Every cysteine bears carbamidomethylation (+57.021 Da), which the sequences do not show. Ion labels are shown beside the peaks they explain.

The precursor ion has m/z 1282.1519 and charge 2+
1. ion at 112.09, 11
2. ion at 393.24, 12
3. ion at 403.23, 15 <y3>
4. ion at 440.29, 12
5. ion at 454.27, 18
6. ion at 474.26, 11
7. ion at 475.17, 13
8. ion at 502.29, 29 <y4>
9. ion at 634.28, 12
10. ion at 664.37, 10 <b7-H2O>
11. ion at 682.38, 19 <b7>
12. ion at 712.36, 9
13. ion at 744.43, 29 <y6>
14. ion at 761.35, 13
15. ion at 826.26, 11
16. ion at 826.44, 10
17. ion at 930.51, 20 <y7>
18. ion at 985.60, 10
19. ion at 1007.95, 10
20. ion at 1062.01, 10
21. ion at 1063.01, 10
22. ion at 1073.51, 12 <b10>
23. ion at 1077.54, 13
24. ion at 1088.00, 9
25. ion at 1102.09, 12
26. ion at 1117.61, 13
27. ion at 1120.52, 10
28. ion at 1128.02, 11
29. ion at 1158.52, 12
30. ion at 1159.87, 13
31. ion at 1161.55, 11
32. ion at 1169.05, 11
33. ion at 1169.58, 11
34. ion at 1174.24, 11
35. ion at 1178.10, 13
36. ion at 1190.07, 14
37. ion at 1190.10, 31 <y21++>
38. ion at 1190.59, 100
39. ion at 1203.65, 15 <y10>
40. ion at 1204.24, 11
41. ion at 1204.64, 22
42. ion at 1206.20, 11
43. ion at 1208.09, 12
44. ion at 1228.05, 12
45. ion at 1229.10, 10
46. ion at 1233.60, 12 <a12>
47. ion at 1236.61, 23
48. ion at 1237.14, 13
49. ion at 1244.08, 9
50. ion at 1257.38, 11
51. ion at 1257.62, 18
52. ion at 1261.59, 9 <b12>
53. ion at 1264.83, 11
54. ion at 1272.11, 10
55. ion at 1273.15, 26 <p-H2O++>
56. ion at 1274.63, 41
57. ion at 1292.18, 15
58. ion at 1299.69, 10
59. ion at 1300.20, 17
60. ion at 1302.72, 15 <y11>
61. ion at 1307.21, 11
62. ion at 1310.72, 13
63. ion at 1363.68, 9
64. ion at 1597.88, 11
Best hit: ALPEASLFDESTVSSVWLEVVER 90%
Error: +1.5 ppm
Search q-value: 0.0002
From protein: E3 ubiquitin-protein ligase HERC2 (HERC2, O95714)
Position in protein: 234-256

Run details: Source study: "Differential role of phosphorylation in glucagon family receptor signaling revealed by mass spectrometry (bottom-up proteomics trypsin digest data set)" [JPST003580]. Taxon: Homo sapiens. Recorded for this sample: strain: FreeStyle 293-F; material: cells; treatment: biotinylated GCGR agonist; dose: 1 µM; time: 10 min. The digest was prepared with trypsin.